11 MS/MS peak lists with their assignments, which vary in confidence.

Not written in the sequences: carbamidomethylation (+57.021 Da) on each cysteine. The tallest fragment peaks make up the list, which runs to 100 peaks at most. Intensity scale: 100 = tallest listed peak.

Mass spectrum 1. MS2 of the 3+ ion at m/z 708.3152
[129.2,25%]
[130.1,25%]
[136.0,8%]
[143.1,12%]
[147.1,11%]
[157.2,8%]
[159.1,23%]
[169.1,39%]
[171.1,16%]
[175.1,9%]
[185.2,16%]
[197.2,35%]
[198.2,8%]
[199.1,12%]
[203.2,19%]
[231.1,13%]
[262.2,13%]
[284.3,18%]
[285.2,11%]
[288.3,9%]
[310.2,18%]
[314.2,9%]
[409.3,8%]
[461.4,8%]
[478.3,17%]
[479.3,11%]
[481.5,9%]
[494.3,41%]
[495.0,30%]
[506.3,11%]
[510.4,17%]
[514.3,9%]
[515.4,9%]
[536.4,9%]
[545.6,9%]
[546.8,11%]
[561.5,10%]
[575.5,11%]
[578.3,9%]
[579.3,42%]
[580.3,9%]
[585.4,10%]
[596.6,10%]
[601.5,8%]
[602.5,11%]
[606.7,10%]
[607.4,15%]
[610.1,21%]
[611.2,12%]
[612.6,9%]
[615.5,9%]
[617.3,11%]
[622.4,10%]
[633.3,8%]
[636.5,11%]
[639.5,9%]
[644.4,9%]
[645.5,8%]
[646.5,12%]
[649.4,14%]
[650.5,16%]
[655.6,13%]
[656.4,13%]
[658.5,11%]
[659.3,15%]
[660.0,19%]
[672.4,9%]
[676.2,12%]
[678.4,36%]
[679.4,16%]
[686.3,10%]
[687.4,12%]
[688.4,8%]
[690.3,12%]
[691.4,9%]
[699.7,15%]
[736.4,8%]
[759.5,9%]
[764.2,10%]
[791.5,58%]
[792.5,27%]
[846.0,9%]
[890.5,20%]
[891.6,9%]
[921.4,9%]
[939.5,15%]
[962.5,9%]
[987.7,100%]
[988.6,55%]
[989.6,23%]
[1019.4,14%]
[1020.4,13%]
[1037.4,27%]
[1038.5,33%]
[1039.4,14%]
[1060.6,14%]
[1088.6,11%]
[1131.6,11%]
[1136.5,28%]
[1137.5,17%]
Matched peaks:
m/z 262.2: y2 +SR
m/z 478.3: y4 +SE
m/z 579.3: y5 +T
m/z 678.4: y6 +V
m/z 791.5: y7 +L
m/z 890.5: y8 +V
m/z 987.7: y9 +P
m/z 494.3: y9(2+)
m/z 764.2: b7
m/z 1037.4: b10 +ESG
m/z 1136.5: b11 +V
m/z 617.3: b12(2+) +P
m/z 157.2: y1-18
m/z 1019.4: b10-18
m/z 1038.5: b11-98
m/z 580.3: y5 M+1
m/z 679.4: y6 M+1
m/z 792.5: y7 M+1
m/z 891.6: y8 M+1
m/z 988.6: y9 M+1
m/z 1039.4: b11-98 M+1
m/z 1137.5: b11 M+1
Rank 1: HT[+79.9663]GSGEDESGVPVLVTSESR
Confidence: low
Next best: HTGS[+79.9663]GEDESGVPVLVTSESR (very low)
Positional isomers that this scan does not fully resolve.

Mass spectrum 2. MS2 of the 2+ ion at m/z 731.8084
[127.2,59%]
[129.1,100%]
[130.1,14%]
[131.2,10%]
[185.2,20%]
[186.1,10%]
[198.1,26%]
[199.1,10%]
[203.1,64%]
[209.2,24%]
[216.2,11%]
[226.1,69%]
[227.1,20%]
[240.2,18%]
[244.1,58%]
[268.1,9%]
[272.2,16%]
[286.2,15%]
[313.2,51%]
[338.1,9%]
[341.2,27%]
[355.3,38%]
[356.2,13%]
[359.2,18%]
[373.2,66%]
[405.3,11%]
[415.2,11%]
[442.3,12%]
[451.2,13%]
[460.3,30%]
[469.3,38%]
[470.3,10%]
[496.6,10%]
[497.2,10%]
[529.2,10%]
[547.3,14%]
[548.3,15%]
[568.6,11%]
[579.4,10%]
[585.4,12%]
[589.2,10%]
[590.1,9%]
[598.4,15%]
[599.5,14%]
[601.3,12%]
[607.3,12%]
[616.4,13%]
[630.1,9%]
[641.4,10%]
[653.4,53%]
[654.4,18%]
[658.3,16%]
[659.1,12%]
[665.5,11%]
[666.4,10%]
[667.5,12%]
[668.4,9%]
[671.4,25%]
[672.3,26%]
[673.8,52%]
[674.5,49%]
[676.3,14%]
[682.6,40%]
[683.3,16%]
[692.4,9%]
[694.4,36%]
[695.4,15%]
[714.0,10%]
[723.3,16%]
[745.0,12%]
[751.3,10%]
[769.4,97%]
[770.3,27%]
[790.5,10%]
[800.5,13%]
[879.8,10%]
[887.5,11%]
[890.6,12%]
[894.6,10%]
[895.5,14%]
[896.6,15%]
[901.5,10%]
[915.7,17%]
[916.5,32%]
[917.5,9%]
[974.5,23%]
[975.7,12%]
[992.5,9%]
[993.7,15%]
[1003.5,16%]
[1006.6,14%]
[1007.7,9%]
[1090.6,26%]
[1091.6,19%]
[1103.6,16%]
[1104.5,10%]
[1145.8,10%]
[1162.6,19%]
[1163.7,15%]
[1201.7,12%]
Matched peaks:
m/z 203.1: y2 +PS
m/z 585.4: y5 +KS[+79.9663]S
m/z 672.3: y6 +S
m/z 769.4: y7 +P
m/z 916.5: y8 +F
m/z 1003.5: y9 +S
m/z 1090.6: y10 +S
m/z 674.5: y12(2+) +KE
m/z 244.1: b2 +DK
m/z 373.2: b3 +E
m/z 460.3: b4 +S
m/z 547.3: b5 +S
m/z 694.4: b6 +F
m/z 1006.6: b9 +PSK
m/z 185.2: y2-18
m/z 272.2: y3-18
m/z 359.2: y4-98
m/z 671.4: y7-98
m/z 992.5: y10-98
m/z 226.1: b2-18
m/z 355.3: b3-18
m/z 442.3: b4-18
m/z 1162.6: b11-98
m/z 216.2: a2
m/z 682.6: parent-98(2+)
m/z 695.4: b6 M+1
m/z 770.3: y7 M+1
m/z 917.5: y8 M+1
m/z 1007.7: b9 M+1
m/z 1091.6: y10 M+1
m/z 1163.7: b11-98 M+1
Rank 1: DKESSFPSKS[+79.9663]SPS
Confidence: moderate
Next best: DKESSFPSKSS[+79.9663]PS (very low)
Positional isomers that this scan does not fully resolve.

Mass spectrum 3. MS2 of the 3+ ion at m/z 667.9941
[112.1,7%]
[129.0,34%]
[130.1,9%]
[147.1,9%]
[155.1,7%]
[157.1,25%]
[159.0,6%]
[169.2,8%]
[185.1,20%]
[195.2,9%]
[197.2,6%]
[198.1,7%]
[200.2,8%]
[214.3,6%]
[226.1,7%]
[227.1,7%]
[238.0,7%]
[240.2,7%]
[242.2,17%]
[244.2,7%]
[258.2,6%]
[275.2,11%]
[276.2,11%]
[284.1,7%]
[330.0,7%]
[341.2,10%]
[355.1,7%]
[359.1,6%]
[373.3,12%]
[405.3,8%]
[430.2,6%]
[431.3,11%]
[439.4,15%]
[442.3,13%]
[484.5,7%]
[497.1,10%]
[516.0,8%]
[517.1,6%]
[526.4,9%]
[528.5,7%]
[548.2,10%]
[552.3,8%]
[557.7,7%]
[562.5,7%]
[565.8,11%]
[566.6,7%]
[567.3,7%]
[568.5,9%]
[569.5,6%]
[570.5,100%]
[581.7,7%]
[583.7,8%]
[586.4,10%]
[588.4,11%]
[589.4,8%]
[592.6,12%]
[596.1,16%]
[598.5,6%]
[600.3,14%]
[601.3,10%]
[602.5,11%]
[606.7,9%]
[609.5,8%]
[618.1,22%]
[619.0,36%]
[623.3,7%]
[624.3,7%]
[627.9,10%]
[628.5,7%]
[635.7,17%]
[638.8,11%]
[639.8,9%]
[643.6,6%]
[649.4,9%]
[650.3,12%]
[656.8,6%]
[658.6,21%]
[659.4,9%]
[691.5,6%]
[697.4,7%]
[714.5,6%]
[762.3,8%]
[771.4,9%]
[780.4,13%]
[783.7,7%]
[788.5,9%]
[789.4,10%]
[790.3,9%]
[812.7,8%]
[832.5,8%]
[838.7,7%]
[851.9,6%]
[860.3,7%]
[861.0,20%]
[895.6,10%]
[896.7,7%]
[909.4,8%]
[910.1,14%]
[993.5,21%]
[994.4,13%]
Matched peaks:
m/z 147.1: y1 +K
m/z 275.2: y2 +Q
m/z 570.5: b4
m/z 771.4: b13(2+)
m/z 129.0: y1-18
m/z 359.1: b3-98
m/z 650.3: b5-17
m/z 649.4: b11(2+) or b5-18
m/z 635.7: parent-98(3+)
Rank 1: QT[+79.9663]FLPPPHSIVDEVSQK
Confidence: low
Next best: QTFLPPPHS[+79.9663]IVDEVSQK (very low); QTFLPPPHSIVDEVS[+79.9663]QK (very low)
Positional isomers that this scan does not fully resolve.

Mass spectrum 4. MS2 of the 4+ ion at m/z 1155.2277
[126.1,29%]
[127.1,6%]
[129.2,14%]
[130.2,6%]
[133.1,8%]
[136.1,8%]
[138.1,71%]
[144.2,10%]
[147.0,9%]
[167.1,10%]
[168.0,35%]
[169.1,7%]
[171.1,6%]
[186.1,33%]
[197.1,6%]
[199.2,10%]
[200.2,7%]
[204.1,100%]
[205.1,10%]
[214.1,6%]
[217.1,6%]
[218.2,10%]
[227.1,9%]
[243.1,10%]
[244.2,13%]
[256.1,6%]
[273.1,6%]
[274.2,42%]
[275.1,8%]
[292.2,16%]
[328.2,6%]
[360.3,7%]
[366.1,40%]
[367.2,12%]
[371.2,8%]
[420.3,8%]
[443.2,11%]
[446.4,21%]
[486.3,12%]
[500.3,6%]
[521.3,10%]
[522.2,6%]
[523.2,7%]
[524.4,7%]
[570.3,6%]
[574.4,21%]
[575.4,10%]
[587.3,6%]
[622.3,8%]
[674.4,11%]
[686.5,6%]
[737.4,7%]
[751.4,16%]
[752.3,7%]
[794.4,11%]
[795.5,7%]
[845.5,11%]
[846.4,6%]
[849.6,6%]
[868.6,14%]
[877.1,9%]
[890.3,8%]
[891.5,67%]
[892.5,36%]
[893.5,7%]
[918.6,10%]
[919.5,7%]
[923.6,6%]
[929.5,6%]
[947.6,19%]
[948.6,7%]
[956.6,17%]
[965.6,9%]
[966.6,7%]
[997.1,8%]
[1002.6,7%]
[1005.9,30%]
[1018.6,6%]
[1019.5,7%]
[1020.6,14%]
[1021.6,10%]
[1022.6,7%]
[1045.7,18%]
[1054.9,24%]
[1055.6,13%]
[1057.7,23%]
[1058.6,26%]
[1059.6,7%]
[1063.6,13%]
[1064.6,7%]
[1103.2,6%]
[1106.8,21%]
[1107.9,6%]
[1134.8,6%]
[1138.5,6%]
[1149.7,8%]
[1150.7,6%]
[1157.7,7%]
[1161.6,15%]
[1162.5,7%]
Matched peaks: none
Rank 1: unassigned

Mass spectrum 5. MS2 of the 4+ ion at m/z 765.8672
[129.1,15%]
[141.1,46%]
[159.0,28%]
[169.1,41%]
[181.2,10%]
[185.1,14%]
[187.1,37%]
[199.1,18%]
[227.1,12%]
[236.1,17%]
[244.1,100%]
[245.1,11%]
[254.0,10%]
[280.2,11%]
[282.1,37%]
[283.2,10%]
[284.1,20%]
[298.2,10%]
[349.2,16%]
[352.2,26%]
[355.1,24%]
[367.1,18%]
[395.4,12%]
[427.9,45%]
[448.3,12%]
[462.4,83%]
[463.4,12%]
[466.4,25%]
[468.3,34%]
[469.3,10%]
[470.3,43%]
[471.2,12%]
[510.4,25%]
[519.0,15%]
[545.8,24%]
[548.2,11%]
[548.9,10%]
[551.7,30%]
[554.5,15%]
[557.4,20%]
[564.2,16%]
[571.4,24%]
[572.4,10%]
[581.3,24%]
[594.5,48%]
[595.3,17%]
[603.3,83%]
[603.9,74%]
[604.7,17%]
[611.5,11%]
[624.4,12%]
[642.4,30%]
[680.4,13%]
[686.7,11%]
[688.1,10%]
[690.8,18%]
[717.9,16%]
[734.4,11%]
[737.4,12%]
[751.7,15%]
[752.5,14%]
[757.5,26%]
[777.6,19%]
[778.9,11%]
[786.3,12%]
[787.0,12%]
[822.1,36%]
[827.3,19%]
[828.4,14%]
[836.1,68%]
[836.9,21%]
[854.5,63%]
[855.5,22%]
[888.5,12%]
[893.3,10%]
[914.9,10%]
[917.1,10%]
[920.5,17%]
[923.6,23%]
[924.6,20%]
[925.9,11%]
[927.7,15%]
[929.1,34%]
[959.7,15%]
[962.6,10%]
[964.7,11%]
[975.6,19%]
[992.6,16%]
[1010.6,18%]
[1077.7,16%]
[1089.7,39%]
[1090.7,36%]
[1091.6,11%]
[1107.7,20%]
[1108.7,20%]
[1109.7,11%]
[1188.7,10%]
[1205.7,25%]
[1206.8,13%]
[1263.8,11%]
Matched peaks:
m/z 244.1: y2 +PK
m/z 581.3: y4 +RT[+79.9663]
m/z 929.1: y16(2+)
m/z 236.1: b3(2+) +M[+15.9949]S[+79.9663]R
m/z 129.1: y1-18
m/z 187.1: b3-98(2+)
m/z 751.7: b13(2+) or y20(3+)
Rank 1: M[+15.9949]S[+79.9663]RS[+79.9663]VALAVLALLSLS[+79.9663]GLEAIQRT[+79.9663]PK
Confidence: high
Next best: M[+15.9949]S[+79.9663]RS[+79.9663]VALAVLALLS[+79.9663]LSGLEAIQRT[+79.9663]PK (very low)
Positional isomers that this scan does not fully resolve.
Modifications: oxidation on M1, phosphorylation on S2, phosphorylation on S4, phosphorylation on S16 and phosphorylation on T24
Elemental formula: C120H218N34O48P4S
Order not fixed by the main ion series: M1-R3, S4-L10, A11-Q22, R23-T24, P25-K26

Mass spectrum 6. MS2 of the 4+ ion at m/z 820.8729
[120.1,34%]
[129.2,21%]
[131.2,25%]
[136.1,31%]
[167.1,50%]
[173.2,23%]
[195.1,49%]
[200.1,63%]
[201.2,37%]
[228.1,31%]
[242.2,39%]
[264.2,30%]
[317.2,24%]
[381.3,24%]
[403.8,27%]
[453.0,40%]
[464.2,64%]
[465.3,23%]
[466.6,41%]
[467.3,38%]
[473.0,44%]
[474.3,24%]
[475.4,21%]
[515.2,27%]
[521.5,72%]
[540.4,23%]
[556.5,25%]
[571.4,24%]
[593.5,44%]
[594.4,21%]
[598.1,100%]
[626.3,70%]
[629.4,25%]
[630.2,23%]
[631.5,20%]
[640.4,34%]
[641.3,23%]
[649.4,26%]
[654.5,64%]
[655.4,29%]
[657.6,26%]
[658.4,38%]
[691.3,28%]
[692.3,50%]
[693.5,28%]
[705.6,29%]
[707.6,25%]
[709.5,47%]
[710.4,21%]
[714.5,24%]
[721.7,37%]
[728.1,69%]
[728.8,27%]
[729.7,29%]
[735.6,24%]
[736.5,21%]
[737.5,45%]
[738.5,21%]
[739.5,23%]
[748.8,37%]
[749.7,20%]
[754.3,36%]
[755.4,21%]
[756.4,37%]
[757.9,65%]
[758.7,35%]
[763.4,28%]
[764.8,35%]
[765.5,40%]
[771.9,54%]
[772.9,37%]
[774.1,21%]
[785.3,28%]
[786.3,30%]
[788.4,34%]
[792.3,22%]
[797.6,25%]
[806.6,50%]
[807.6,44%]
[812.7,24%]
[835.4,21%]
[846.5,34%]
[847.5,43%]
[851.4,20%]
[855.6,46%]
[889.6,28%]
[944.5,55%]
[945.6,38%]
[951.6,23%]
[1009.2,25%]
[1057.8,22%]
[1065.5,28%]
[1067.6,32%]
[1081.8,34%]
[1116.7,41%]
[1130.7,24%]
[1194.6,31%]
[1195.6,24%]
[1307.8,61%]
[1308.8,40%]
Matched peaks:
m/z 381.3: y3 +PHK
m/z 649.4: y5 +TS[+79.9663]
m/z 847.5: y7 +PT
m/z 944.5: y8 +P
m/z 855.6: y15(2+)
m/z 228.1: b2 +VK
m/z 593.5: b5 +EVH
m/z 540.4: b9(2+)
m/z 1194.6: b10 +D
m/z 598.1: b10(2+)
m/z 1307.8: b11 +L
m/z 129.2: y1-18
m/z 737.5: b13-98(2+)
m/z 594.4: b5 M+1
m/z 945.6: y8 M+1
m/z 1195.6: b10 M+1
m/z 1308.8: b11 M+1
Rank 1: VKEVHDELEDLPS[+79.9663]PPPPLS[+79.9663]PPPTTS[+79.9663]PHK
Confidence: high
Next best: VKEVHDELEDLPS[+79.9663]PPPPLS[+79.9663]PPPTT[+79.9663]SPHK (very low)
Positional isomers that this scan does not fully resolve.
Modifications: phosphorylation on S13, phosphorylation on S19 and phosphorylation on S25
Elemental formula: C137H217N34O53P3
Order not fixed by the main ion series: V1-K2, E3-H5, D6-E9, P12-S13, P14-P20, P22-T23, T24-S25, P26-K28

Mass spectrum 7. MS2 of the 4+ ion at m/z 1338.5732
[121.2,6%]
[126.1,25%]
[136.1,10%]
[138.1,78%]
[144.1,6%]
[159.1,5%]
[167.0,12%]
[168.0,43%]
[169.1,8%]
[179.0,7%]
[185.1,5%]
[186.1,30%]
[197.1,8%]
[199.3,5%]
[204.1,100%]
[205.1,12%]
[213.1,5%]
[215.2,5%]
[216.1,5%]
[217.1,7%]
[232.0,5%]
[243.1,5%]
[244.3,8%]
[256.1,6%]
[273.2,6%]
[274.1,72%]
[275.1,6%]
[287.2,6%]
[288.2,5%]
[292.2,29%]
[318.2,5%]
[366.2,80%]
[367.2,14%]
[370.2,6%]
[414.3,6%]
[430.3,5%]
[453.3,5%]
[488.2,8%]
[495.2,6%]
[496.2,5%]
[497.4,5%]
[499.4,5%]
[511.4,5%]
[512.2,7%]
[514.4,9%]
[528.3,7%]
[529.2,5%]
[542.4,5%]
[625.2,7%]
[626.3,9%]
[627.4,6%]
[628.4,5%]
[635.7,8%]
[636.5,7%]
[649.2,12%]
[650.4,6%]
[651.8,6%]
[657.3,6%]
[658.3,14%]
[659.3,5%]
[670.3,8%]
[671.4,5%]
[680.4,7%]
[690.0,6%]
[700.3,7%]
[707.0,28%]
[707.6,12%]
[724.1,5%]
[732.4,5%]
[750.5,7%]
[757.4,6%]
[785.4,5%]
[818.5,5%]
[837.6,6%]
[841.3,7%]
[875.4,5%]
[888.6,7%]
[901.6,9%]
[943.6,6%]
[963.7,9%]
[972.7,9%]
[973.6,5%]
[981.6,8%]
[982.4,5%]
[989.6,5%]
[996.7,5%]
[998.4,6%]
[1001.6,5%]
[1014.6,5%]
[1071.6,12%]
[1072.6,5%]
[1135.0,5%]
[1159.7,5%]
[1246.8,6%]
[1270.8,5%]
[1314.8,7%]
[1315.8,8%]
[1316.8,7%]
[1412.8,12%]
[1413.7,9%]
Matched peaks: none
Rank 1: unidentified

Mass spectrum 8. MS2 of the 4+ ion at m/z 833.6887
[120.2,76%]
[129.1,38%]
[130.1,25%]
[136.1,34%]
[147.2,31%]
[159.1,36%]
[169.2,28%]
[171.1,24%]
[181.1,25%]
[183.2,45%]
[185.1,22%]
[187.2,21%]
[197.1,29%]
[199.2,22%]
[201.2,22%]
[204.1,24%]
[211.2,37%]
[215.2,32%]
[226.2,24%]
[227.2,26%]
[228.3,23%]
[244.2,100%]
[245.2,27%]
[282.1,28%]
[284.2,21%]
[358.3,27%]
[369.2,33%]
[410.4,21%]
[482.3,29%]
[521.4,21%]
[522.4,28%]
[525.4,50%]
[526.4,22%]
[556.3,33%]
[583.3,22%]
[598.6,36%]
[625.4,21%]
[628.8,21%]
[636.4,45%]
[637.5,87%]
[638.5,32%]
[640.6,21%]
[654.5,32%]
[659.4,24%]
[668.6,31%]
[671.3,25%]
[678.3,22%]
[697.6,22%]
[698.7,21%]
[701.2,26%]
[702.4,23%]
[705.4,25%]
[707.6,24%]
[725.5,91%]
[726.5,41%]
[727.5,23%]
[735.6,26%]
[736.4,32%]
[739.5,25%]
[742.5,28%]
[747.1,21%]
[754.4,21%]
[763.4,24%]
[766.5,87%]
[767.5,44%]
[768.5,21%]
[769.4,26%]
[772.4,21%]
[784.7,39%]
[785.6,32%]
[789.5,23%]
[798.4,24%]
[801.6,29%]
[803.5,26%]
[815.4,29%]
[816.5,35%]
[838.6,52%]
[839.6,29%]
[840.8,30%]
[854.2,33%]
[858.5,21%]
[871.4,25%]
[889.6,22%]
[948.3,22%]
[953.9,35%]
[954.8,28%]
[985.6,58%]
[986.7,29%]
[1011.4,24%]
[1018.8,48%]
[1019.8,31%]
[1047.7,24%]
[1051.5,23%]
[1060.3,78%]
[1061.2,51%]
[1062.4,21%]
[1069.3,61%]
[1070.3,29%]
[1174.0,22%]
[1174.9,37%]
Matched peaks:
m/z 147.2: y1 +K
m/z 244.2: y2 +P
m/z 525.4: y5 +PAL
m/z 654.5: y6 +E
m/z 725.5: y7 +A
m/z 838.6: y8 +L
m/z 985.6: y9 +F
m/z 598.6: y11(2+) +PL
m/z 747.1: b14(2+)
m/z 803.5: b15(2+) +L
m/z 854.2: b16(2+) +T
m/z 889.6: b17(2+) +A
m/z 953.9: b18(2+) +E
m/z 1018.8: b19(2+) +E
m/z 1069.3: b20(2+) +T
m/z 226.2: y2-18
m/z 227.2: y2-17
m/z 410.4: y4-18
m/z 766.5: b8-98
m/z 840.8: b17-98(2+)
m/z 129.1: a1 or y1-18
m/z 636.4: b18(3+) or y6-18
m/z 120.2: immonium F
m/z 526.4: y5 M+1
m/z 726.5: y7 M+1
m/z 767.5: b8-98 M+1
m/z 839.6: y8 M+1
m/z 986.7: y9 M+1
Rank 1: RVPSAATT[+79.9663]PPLPSHLTAEETPLFLAEPALPK
Confidence: very low
Next best: RVPSAATTPPLPS[+79.9663]HLTAEETPLFLAEPALPK (very low); RVPSAAT[+79.9663]TPPLPSHLTAEETPLFLAEPALPK (very low); RVPS[+79.9663]AATTPPLPSHLTAEETPLFLAEPALPK (very low)
Positional isomers that this scan does not fully resolve.

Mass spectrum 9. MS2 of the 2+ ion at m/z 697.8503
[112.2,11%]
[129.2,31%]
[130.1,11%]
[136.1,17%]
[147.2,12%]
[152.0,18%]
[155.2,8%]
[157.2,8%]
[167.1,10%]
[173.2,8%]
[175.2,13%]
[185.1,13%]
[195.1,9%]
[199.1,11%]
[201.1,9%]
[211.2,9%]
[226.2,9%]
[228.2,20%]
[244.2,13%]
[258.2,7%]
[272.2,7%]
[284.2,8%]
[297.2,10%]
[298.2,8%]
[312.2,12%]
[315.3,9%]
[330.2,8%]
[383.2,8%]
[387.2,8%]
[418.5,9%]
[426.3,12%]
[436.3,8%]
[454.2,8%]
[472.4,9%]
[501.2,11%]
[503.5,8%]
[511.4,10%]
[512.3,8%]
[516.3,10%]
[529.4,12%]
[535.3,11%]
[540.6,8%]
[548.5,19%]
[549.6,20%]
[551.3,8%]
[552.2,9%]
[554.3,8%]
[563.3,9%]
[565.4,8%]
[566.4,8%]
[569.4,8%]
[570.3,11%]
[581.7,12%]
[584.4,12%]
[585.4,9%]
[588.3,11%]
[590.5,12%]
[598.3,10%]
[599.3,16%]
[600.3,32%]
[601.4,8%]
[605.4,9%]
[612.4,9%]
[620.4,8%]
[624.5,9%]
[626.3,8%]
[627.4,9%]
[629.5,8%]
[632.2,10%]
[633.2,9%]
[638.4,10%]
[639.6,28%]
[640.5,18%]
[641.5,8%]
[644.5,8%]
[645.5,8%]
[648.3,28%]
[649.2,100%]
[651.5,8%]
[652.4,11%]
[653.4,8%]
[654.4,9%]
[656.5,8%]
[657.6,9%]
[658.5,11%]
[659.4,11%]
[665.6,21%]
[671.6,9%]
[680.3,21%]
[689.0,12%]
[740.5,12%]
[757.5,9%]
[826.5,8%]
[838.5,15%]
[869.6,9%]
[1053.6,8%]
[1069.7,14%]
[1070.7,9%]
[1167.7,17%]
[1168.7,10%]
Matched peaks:
m/z 147.2: y1 +K
m/z 244.2: y2 +P
m/z 472.4: y4 +DL
m/z 1167.7: y11
m/z 584.4: y11(2+)
m/z 228.2: b2 +IN
m/z 129.2: y1-18
m/z 226.2: y2-18
m/z 454.2: y4-18
m/z 654.4: y6-98
m/z 1069.7: y11-98
m/z 211.2: b2-17
m/z 626.3: b7-17
m/z 1053.6: y9 or b11-98
m/z 649.2: parent-98(2+)
m/z 689.0: parent-18(2+)
m/z 1070.7: y11-98 M+1
m/z 1168.7: y11 M+1
Rank 1: INGGLTSIS[+79.9663]DLPK
Confidence: high
Next best: INGGLTS[+79.9663]ISDLPK (very low)
Positional isomers that this scan does not fully resolve.
Modifications: phosphorylation on S9
Elemental formula: C57H100N15O23P
Order not fixed by the main ion series: I1-N2, G3-S9, D10-L11

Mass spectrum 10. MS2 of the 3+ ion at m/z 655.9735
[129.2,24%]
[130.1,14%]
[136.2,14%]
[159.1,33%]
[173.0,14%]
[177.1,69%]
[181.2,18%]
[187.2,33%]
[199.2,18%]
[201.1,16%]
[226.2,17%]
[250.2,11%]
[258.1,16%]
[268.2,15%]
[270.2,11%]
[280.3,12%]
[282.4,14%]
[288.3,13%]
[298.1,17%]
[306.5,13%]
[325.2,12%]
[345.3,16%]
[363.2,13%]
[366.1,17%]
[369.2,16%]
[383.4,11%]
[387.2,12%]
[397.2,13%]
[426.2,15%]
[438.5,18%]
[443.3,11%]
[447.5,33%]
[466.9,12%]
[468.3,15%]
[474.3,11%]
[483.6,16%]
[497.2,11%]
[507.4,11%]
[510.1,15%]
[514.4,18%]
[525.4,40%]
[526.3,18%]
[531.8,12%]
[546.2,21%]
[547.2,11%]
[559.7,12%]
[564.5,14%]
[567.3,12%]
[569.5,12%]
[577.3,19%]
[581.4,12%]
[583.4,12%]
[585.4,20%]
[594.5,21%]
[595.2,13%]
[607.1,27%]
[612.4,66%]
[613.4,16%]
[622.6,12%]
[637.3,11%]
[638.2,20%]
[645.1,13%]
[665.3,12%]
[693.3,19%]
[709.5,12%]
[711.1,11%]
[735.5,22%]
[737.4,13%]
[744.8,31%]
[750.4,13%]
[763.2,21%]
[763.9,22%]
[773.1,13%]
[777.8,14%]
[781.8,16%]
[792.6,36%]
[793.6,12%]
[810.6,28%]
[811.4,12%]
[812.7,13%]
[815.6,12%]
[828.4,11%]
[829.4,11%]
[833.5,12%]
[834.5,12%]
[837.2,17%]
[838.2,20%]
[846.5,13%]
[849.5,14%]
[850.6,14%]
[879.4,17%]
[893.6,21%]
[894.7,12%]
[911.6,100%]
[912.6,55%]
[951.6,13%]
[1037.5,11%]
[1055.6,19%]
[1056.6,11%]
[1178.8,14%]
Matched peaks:
m/z 177.1: y2 +AS
m/z 363.2: y4 +GE
m/z 226.2: b2 +KP
m/z 325.2: b3 +V
m/z 525.4: b5 +TV
m/z 612.4: b6 +S
m/z 709.5: b7 +P
m/z 810.6: b8 +T
m/z 911.6: b9 +T
m/z 345.3: y4-18
m/z 474.3: y5-18
m/z 507.4: b5-18
m/z 792.6: b8-18
m/z 893.6: b9-18
m/z 447.5: b9-18(2+)
m/z 846.5: b17-98(2+)
m/z 526.3: b5 M+1
m/z 613.4: b6 M+1
m/z 811.4: b8 M+1
m/z 894.7: b9-18 M+1
m/z 912.6: b9 M+1
Rank 1: KPVTVSPTTPTS[+79.9663]PTEGEAS
Confidence: high
Next best: KPVTVSPTTPT[+79.9663]SPTEGEAS (very low)
Positional isomers that this scan does not fully resolve.
Modifications: phosphorylation on S12
Elemental formula: C80H133N20O35P
Order not fixed by the main ion series: K1-P2, T4-V5, P10-E15, G16-E17, A18-S19

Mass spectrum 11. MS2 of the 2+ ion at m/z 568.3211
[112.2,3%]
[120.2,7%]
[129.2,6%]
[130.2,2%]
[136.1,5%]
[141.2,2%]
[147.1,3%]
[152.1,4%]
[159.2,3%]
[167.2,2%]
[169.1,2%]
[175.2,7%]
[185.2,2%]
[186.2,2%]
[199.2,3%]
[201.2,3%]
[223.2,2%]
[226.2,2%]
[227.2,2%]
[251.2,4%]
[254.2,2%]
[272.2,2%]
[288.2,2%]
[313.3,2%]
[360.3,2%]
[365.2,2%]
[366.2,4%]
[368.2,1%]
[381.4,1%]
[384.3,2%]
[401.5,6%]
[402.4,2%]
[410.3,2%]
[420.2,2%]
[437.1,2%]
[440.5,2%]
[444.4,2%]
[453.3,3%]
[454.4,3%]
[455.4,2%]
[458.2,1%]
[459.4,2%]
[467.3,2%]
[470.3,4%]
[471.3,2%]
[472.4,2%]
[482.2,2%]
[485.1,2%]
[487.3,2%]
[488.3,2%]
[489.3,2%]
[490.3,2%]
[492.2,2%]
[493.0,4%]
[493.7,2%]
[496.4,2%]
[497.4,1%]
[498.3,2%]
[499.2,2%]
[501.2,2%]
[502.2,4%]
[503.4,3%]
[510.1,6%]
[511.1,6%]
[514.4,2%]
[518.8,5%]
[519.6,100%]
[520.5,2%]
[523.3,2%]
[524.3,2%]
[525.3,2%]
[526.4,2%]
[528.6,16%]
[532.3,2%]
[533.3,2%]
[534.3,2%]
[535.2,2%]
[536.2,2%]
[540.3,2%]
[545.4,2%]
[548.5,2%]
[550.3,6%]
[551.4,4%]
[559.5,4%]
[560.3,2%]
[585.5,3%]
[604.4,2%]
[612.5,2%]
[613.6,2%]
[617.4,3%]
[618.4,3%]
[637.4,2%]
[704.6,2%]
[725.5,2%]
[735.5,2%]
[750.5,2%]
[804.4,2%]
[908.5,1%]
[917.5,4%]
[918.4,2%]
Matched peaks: none
Rank 1: unknown

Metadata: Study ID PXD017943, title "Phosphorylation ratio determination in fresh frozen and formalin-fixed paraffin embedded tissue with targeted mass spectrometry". The sample was prepared from Homo sapiens. The spectra were recorded on Orbitrap Fusion Lumos. The fragment scans are low resolution (about ±0.5 m/z).